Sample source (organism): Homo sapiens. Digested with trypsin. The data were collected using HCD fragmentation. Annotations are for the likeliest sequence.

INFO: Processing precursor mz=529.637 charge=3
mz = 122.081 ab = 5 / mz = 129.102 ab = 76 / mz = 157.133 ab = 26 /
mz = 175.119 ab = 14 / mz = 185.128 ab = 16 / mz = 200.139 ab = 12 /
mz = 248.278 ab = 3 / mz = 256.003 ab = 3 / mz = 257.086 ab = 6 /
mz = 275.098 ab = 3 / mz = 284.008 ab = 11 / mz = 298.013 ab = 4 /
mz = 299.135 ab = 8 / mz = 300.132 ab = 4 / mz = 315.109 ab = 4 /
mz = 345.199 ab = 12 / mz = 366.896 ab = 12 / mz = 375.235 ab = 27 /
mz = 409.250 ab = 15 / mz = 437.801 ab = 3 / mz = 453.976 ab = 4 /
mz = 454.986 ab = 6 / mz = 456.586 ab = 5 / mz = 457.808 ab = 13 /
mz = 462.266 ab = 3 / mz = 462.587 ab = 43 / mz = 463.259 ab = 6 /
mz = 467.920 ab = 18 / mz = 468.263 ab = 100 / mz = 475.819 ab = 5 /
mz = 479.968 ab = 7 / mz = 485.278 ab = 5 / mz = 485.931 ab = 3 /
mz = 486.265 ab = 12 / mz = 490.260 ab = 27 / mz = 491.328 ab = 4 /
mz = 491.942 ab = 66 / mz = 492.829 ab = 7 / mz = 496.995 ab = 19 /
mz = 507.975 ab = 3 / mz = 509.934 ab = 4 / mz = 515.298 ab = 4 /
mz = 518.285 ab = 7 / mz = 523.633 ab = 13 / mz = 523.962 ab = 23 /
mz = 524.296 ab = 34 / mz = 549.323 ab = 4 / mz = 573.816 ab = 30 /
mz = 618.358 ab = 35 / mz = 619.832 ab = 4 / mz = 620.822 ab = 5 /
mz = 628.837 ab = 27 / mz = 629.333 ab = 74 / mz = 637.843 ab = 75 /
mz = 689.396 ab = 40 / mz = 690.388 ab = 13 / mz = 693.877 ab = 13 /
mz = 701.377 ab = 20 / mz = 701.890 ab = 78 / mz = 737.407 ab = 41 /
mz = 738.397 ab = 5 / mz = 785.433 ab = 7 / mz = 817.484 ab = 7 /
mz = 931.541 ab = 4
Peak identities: 175.119 y1 +R, 375.235 y3 +SL, 490.260 y4 +D, 618.358 y5 +K, 689.396 y6 +A, 345.199 y6++, 817.484 y7 +K, 409.250 y7++, 931.541 y8 +N, 573.816 y10++ +NT, 637.843 y11++ +Q, 701.890 y12++ +K, 468.263 y12+++, 737.407 y13++ +A, 491.942 y13+++, 185.128 b2 +LA, 485.278 b9++, 549.323 b10++ +K, 628.837 y11-H2O++, 629.333 y11-NH3++, 157.133 a2, 523.633 precursor-H2O+++, 523.962 precursor-NH3+++, 200.139 internal AK, 524.296 precursor-NH3+++ M+1
First choice: LAKQNTNKAKDSLR
Assignment confidence: 0.99
Other possibilities: none
Calculated mass: 1585.8900 Da
Backbone bonds with an ion: 11 of 13
Protein: Ribosome-recycling factor, mitochondrial (MRRF, Q96E11)
Protein positions: 196-209
Order taken from the database: N5-T6, S12-L13